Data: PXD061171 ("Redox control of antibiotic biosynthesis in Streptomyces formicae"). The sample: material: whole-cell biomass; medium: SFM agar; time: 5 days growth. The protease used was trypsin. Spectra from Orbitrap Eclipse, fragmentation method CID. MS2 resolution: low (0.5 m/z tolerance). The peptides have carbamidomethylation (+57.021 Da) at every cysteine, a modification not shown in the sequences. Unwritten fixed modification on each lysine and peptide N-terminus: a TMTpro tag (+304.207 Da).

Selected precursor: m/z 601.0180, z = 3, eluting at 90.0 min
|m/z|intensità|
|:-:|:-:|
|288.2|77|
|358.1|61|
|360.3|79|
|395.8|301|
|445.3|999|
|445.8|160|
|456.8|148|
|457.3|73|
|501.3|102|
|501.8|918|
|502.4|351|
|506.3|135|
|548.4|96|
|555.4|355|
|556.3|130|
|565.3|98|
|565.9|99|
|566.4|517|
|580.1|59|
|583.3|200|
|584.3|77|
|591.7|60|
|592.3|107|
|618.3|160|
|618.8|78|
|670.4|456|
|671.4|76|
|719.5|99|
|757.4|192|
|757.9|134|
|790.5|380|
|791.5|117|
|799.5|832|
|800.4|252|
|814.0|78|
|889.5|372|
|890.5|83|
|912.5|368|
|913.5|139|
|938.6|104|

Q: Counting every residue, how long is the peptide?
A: 14 residues in total.

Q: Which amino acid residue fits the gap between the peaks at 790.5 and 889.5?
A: A difference of 99.0 is observed; it matches valine (V), residue mass 99.1.

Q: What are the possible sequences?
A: {"SLDVAVLEDPAVLR": "99%"}

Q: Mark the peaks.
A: 288.2 (y2) | 360.3 (b4(2+)) | 395.8 (b5(2+)) | 445.3 (b6(2+)) | 456.8 (y8(2+)) | 501.8 (b7(2+)) | 506.3 (y9(2+)) | 555.4 (y5) | 556.3 (y5+i) | 566.4 (b8(2+)) | 592.3 (a3) | 670.4 (y6) | 671.4 (y6+i) | 719.5 (b4) | 757.4 (b12(2+)) | 790.5 (b5) | 791.5 (b5+i) | 799.5 (y7) | 800.4 (y7+i) | 814.0 (b13(2+)) | 889.5 (b6) | 890.5 (b6+i) | 912.5 (y8) | 913.5 (y8+i)

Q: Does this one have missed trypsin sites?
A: Missed cleavages: none.

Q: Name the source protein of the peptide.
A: NACHT domain-containing protein (KY5_7611, A0A291QLQ7), residues 814 to 827.

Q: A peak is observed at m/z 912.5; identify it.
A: That peak, m/z 912.5, is y8: the last 8 residues (LEDPAVLR), charge 1+.

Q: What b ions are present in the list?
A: b4, b5, b6, b7, b8, b12 and b13.